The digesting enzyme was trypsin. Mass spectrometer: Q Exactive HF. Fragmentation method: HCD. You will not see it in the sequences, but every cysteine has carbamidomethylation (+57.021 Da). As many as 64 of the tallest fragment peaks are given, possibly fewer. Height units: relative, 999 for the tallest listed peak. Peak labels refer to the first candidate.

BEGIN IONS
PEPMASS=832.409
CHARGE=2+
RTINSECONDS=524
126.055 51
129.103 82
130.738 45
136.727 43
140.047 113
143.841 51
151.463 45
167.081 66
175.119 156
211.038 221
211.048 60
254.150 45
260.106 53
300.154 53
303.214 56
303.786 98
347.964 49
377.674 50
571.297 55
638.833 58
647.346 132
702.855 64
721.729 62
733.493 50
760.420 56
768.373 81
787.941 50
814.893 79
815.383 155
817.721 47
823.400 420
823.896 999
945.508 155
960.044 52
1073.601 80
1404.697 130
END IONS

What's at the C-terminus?
Arginine (R)

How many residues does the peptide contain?
Residues: 14.

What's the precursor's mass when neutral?
1662.803 Da, calculated as (m/z − 1.00728) × 2.

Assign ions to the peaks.
ion	m/z
prec-NH3 2+	823.896
prec-H2O 2+	823.400
y1	175.119
y8	945.508
y5	647.346
y12	1404.697
y13 2+	768.373
y9	1073.601
y12 2+	702.855
y6	760.420
y2	303.214
b2	260.106

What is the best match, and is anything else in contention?
#1 QMESDKNAISQEKR 99%